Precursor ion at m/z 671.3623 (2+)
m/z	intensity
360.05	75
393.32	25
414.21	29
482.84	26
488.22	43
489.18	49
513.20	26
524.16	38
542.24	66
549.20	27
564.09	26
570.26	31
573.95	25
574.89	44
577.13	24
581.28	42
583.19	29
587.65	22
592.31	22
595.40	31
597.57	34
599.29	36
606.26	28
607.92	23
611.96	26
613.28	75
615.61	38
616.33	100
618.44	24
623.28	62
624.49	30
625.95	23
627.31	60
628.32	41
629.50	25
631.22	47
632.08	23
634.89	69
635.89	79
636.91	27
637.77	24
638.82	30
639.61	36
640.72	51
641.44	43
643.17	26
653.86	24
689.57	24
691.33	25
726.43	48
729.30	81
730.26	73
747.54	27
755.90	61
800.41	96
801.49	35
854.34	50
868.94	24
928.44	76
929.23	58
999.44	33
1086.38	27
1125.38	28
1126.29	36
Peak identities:
mz,ion
360.05,y4
488.22,y5 +Q
616.33,y6 +Q
729.30,y7 +L
800.41,y8 +A
928.44,y9 +Q
999.44,y10 +A
1086.38,y11 +S
414.21,b5
542.24,b6 +Q
613.28,b7 +A
726.43,b8 +L
854.34,b9 +Q
801.49,y8 M+1
Interpretation: LAASAQALQQGGAR (0.99)
Mods: none
Monoisotopic mass: 1340.7161 Da
Precursor mass error: -4.5 ppm
Bond coverage: 8 of 13
Observed mass: 1340.710 Da
Order taken from the database: L1-A3, G11-R14

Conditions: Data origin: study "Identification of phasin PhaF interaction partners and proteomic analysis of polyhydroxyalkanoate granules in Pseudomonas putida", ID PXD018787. The sample originates from Pseudomonas putida KT2440. Proteins were digested with trypsin. Acquired on LTQ Orbitrap Velos with CID. Fragments were measured at unit resolution, so match them within 0.5 m/z.